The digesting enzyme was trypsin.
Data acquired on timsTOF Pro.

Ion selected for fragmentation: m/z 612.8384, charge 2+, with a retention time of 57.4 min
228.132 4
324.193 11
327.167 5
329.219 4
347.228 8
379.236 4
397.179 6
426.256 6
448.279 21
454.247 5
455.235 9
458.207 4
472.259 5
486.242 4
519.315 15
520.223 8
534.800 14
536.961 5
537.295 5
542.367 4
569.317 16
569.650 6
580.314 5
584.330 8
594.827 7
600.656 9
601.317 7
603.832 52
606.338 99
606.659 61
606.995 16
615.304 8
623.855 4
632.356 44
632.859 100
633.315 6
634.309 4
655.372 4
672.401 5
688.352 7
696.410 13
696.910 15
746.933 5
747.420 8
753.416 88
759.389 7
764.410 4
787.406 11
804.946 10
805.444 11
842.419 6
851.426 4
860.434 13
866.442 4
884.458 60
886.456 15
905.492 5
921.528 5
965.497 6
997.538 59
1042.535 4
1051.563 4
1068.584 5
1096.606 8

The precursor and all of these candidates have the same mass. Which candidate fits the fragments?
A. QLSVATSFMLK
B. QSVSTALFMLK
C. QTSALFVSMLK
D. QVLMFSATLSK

Option D. b and y ions matched to peaks: 1 for A, 1 for B, 1 for C and 10 for D.

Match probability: 99%
Fragment annotation:
* 228.132 = b2
* 324.193 = b3-NH3
* 329.219 = y3-H2O
* 347.228 = y3
* 448.279 = y4
* 454.247 = b4-H2O
* 455.235 = b4-NH3
* 472.259 = b4
* 519.315 = y5
* 601.317 = b5-H2O
* 603.832 = precursor-H2O++
* 606.338 = y6
* 688.352 = b6-H2O
* 753.416 = y7
* 759.389 = b7-H2O
* 860.434 = b8-H2O
* 866.442 = y8-H2O
* 884.458 = y8
* 997.538 = y9
* 1096.606 = y10